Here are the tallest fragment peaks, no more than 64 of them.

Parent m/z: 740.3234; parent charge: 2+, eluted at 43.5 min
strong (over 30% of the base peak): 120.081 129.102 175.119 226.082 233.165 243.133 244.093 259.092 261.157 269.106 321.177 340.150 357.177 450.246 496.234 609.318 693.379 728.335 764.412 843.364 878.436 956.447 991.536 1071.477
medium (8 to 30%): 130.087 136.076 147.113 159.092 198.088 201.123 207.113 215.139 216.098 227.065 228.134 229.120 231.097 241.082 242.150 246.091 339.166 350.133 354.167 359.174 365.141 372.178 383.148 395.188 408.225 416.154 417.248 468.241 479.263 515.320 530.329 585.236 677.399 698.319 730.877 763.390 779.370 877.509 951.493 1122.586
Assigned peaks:
- y1+ +R, 175.119
- y3+ +FQ, 450.246
- y5+ +YD, 728.335
- y6+ +D, 843.364
- y7+ +L, 956.447
- y8+ +D, 1071.477
- b3-H2O+, 244.093
- int. SFD, 350.133
- immonium F, 120.081
- immonium Y, 136.076
Proposed sequence: SSSFDLDYDFQR (prob. 99%)
Precursor error: +0.6 ppm
Intensity explained: 22%
Bond coverage: 6 of 11
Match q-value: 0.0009
Protein match: Heterogeneous nuclear ribonucleoproteins C1/C2 (HNRNPC, P07910)
Organism: Homo sapiens
Neutral mass: 1478.632 Da
Peptide ends: one end was not made by the enzyme

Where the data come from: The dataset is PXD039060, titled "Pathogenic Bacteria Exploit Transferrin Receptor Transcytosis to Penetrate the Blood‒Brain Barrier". Sample from Homo sapiens. The proteins were cleaved with trypsin. The measurements used Q Exactive HF as the mass spectrometer and HCD for fragmentation.